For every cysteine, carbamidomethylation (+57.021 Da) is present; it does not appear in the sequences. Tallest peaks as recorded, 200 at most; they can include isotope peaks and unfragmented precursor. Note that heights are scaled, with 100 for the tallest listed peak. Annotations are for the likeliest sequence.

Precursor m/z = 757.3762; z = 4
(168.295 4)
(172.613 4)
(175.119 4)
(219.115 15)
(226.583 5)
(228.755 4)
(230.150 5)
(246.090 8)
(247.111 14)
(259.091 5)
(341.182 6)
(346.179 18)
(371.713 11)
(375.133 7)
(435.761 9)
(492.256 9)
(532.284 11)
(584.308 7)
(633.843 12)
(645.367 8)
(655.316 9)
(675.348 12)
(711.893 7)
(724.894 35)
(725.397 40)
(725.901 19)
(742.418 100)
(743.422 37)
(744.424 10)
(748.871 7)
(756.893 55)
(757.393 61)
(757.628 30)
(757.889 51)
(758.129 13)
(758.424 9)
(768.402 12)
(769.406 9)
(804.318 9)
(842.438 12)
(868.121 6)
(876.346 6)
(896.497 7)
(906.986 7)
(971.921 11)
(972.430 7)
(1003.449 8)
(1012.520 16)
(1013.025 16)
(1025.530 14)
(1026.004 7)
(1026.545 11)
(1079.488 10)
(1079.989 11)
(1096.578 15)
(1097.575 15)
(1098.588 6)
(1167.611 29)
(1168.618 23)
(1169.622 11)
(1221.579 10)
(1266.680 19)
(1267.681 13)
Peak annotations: 175.12 y1 +R, 532.28 y4 +TQQ, 645.37 y5 +L, 742.42 y6 +P, 371.71 y6^2+, 435.76 y7^2+ +K, 842.44 y14^2+, 1012.52 y17^2+ +PDK, 675.35 y17^3+, 246.09 b2 +MN, 375.13 b3 +E, 804.32 b7, 1003.45 b9 +AK, 971.92 b17^2+, 230.15 internal-TK, 259.09 internal-EE, 341.18 internal-KPD, 743.42 y6 iso1, 744.42 y6 iso2, 972.43 b17^2+ iso1, 1013.03 y17^2+ iso1
Peptide call: MNEEKGDAKPDKFSYSDLTKPLTQQR
Match probability: 0.90
Modified residues: none; Calculated mass: 3025.4815 Da; Explained intensity: 32%; Backbone bonds with an ion: 11 of 25; Source protein: tRNA uridine 5-carboxymethylaminomethyl modification enzyme MnmG (mnmG, A5FL86); Location: 214-239; Protein's organism: Flavobacterium johnsoniae; Neutral mass: 3025.476 Da; Residues the ladder does not order: M1-N2, E4-D7, A8-K9, P10-K12, F13-D17, L18-T19, T23-Q25
Further peaks fit a co-eluting peptide: M(ox)VVAAEKLYGPYR (2+), giving 247.11 b2, 346.18 b3, 492.26 y4, 655.32 y5, 768.40 y6, 896.50 y7, 1096.58 y9, 1167.61 y10, 1266.68 y11

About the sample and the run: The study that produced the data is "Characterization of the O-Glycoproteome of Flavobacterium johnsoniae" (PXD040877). Sampled organism(s): Flavobacterium johnsoniae UW101. Recorded for this sample: strain: UW101; extract: SDS-PAGE gel bands, trypsin digest. Protein digestion was performed with trypsin. Note that the instrument was Orbitrap Fusion Lumos.